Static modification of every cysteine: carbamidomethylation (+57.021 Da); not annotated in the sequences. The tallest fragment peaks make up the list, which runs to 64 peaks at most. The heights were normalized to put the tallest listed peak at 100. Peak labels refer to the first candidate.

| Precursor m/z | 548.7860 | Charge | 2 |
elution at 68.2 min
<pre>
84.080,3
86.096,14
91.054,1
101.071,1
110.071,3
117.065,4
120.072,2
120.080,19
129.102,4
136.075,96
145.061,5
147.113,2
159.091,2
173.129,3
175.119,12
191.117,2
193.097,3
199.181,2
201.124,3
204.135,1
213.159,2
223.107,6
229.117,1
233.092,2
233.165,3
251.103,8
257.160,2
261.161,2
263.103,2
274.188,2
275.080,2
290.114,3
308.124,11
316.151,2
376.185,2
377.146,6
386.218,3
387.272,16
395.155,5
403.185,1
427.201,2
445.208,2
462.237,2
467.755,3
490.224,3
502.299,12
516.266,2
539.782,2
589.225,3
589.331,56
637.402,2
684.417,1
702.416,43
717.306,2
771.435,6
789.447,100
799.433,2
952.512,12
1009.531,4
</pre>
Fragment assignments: 175.119 -> y(1), 274.188 -> y(2), 387.272 -> y(3), 502.299 -> y(4), 589.331 -> y(5), 702.416 -> y(6), 789.447 -> y(7), 952.512 -> y(8), 1009.531 -> y(9), 145.061 -> b(2), 308.124 -> b(3), 395.155 -> b(4), 257.160 -> y(2)-NH3, 771.435 -> y(7)-H2O, 386.218 -> y(7)-H2O++, 467.755 -> y(8)-H2O++, 290.114 -> b(3)-H2O, 377.146 -> b(4)-H2O, 117.065 -> a(2), 539.782 -> parent-H2O++, 173.129 -> int SL-CO, 201.124 -> int SL, 213.159 -> int LV, 223.107 -> int YS-CO, 229.117 -> int DL, 233.092 -> int YS-H2O, 251.103 -> int YS, 316.151 -> int LSD, 403.185 -> int SLSD, 86.096 -> immonium L/I, 136.075 -> immonium Y
Hits: {"SGYSLSDLVR": 0.99}
Formula: C47H77N13O17 | Calculated mass: 1095.5560 Da | Error: +1.3 ppm | Explained intensity: 85% | From protein: Transmembrane protein (TGME49_203600, S8GNF7) | Position in protein: 322-331 | Residues the ladder does not order: none

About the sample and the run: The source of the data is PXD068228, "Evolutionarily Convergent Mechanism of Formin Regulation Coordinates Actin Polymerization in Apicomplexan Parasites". organism=Toxoplasma gondii ME49. Conditions of this sample: strain: ME49; extract: in-gel tryptic digest. Digestion was done with trypsin. The measurements were made on Orbitrap Eclipse.